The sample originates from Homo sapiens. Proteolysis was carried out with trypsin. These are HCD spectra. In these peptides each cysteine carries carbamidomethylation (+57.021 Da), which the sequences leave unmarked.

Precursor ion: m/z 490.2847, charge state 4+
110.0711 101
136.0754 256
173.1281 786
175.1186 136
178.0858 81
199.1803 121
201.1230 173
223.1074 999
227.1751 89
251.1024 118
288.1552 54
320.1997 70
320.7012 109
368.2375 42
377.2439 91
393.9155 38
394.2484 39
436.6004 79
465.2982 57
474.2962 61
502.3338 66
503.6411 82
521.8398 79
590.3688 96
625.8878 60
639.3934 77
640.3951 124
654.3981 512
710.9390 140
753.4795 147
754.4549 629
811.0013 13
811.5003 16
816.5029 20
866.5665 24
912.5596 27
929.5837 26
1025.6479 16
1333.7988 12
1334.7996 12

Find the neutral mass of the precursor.
Mass (neutral) 1957.110 Da, computed as (m/z − 1.00728) × 4.

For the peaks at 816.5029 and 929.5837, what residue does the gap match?
That is a gap of 113.0808, so it matches leucine or isoleucine (L/I) (residue mass 113.0841).

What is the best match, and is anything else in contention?
SYSISIGAHLLTLLSARR
Certainty: secure, 99%

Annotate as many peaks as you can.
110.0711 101 imm. H
136.0754 256 imm. Y
173.1281 786 internal SI-CO
175.1186 136 y1+
178.0858 81 unknown
199.1803 121 internal LL-CO
201.1230 173 internal SI
223.1074 999 a2+
227.1751 89 internal LL
251.1024 118 b2+
288.1552 54 internal SIS
320.1997 70 unknown
320.7012 109 unknown
368.2375 42 unknown
377.2439 91 unknown
393.9155 38 y10+++
394.2484 39 y10+++ 13C
436.6004 79 y12+++
465.2982 57 y8++
474.2962 61 y13+++
502.3338 66 unknown
503.6411 82 unknown
521.8398 79 y9++
590.3688 96 y10++
625.8878 60 y11++
639.3934 77 unknown
640.3951 124 unknown
654.3981 512 y12++
710.9390 140 y13++
753.4795 147 unknown
754.4549 629 y14++
811.0013 13 y15++
811.5003 16 y15++ 13C
816.5029 20 y7+
866.5665 24 unknown
912.5596 27 y8-NH3+
929.5837 26 y8+
1025.6479 16 y9-NH3+
1333.7988 12 unknown
1334.7996 12 unknown

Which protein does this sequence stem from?
Insulin receptor substrate 4 (IRS4, O14654), residues 342 to 359.